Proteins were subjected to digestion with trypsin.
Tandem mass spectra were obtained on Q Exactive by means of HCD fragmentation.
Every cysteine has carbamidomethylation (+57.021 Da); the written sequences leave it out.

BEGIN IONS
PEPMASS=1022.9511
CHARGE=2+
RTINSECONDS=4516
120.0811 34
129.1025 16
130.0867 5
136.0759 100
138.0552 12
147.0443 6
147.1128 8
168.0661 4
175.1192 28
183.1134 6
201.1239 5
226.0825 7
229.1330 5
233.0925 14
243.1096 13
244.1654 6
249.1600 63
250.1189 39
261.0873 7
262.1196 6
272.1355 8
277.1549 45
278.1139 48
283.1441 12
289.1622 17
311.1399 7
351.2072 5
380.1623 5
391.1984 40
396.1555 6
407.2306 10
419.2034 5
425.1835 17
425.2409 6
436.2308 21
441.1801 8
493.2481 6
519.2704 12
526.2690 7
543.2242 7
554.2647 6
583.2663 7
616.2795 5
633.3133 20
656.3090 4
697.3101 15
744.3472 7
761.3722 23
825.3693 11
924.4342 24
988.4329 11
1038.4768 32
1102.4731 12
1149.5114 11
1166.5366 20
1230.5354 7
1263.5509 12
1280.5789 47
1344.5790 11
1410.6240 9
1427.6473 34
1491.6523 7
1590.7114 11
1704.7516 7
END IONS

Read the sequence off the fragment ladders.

For precursor m/z 1022.9511 and charge 2+: neutral mass 2043.888 Da.

y ladder, read from the C-terminal end, beginning with water plus a proton (19.018):
y1 175.1192: +156.1014 = R
y2 289.1622: +114.0430 = N
y3 436.2308: +147.0686 = F
y4 583.2663: +147.0355 = M(+15.99)
y5 697.3101: +114.0438 = N
y6 825.3693: +128.0592 = Q
y7 988.4329: +163.0636 = Y
y8 1102.4731: +114.0402 = N
y9 1230.5354: +128.0623 = Q
y10 1344.5790: +114.0436 = N
y11 1491.6523: +147.0733 = F
Going from the last y ion to the whole peptide (MH+): 553.24 = unidentified residues

b series, N-terminal residue first, counted from a proton (1.007):
b2 277.1549: +276.1476 = a gap (could be L/I + Y, in either order)
b3 391.1984: +114.0435 = N
b4 554.2647: +163.0663 = Y

That gives {276.1476}NYFNQNYQNM(ox)FNR; these steps do not settle the rest.

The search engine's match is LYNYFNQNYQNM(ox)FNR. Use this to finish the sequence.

Gap 276.1476 -> LY (276.147)
Calculated mass 2043.890 Da; observed 2043.888 Da.

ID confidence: 0.99
Peaks accounted for:
m/z 120.0811: imm(F)
m/z 136.0759: imm(Y)
m/z 175.1192: y1
m/z 243.1096: internal NQ
m/z 249.1600: a2
m/z 250.1189: internal YN-28
m/z 262.1196: internal FN
m/z 272.1355: y2-17
m/z 277.1549: b2
m/z 278.1139: internal YN
m/z 283.1441: internal YF-28
m/z 289.1622: y2
m/z 311.1399: internal YF
m/z 391.1984: b3
m/z 419.2034: y3-17
m/z 425.1835: internal NYF
m/z 436.2308: y3
m/z 441.1801: internal YNY
m/z 519.2704: y4-64
m/z 526.2690: a4
m/z 543.2242: y8-17^2
m/z 554.2647: b4
m/z 583.2663: y4
m/z 633.3133: y5-64
m/z 697.3101: y5
m/z 761.3722: y6-64
m/z 825.3693: y6
m/z 924.4342: y7-64
m/z 988.4329: y7
m/z 1038.4768: y8-64
m/z 1102.4731: y8
m/z 1166.5366: y9-64
m/z 1230.5354: y9
m/z 1280.5789: y10-64
m/z 1344.5790: y10
m/z 1427.6473: y11-64
m/z 1491.6523: y11
m/z 1590.7114: y12-64
m/z 1704.7516: y13-64